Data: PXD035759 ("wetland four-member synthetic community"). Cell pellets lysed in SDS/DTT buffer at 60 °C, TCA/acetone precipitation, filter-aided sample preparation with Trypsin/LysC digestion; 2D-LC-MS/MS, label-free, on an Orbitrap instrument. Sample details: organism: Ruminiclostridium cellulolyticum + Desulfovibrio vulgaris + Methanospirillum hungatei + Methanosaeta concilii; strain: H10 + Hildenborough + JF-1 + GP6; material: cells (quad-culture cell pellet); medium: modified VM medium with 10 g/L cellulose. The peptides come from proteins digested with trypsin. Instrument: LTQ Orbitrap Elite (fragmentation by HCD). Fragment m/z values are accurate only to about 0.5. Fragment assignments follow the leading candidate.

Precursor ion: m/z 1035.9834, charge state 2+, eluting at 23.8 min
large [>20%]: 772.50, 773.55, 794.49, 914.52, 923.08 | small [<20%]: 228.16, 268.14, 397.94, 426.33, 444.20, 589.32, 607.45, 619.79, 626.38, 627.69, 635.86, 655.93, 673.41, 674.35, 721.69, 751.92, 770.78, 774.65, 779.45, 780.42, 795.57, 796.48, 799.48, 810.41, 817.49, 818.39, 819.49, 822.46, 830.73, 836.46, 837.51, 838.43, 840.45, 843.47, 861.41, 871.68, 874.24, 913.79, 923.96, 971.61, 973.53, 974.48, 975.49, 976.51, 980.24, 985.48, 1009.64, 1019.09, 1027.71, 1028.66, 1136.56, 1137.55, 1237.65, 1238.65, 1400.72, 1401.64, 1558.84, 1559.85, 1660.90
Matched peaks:
y7 673.41
y8 +Y 836.46
y9 +H 973.53
y10 +Y 1136.56
y11 +T 1237.65
y12 +Y 1400.72
y14 +GT 1558.84
y15++ +T 830.73
y16++ +S 874.24
b2 +LN 228.16
y8-H2O 818.39
b8-NH3 817.49
y7 isotope 674.35
y8 isotope 837.51
y10 isotope 1137.55
y12 isotope 1401.64
Peptide matches: {"LNPSTGTYTYHYGNGNVGR": "near certain"}
Molecular formula: C90H131N27O30 | Monoisotopic mass: 2069.9555 Da | Intensity explained: 22% | Backbone bonds with an ion: 10 of 18 | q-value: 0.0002 | Protein: Kelch repeat-containing protein (Ccel_1097, B8HZV6) | Protein positions: 758-776